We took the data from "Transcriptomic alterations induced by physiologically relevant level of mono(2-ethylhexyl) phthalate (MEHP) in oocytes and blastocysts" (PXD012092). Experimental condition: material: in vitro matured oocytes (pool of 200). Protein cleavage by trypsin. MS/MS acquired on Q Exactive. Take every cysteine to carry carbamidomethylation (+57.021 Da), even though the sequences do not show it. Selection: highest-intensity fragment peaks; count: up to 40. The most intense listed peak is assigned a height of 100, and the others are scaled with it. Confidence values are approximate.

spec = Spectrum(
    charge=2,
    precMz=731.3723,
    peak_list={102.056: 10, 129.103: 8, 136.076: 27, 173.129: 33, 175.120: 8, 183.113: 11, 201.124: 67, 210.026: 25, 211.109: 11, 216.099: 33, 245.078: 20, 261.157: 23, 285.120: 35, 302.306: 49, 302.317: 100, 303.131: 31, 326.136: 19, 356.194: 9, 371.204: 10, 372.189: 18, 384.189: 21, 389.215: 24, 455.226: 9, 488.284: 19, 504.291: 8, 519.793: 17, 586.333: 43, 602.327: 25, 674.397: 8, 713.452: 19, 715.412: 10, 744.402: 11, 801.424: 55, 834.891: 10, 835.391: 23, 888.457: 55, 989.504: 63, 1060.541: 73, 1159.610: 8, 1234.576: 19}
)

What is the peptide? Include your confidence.
TNSVATSGSAPGLSGR
Reliability: 99%

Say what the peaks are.
1060.541 y12, 201.124 int. LS, 989.504 y11, 888.457 y10, 801.424 y9, 586.333 y6, 285.120 b3-H2O, 216.099 b2, 173.129 int. LS-CO, 303.131 b3, 384.189 b4-H2O, 372.189 int. NSVA, 183.113 int. LS-H2O, 744.402 y8, 455.226 b5-H2O, 1159.610 y13, 175.120 y1

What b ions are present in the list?
b2 and b3.

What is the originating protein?
separase (ESPL1, F1MW01), residues 1442 to 1457.

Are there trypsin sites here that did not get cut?
No, none.

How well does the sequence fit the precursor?
The computed m/z is 731.3682; the error is therefore +5.5 ppm.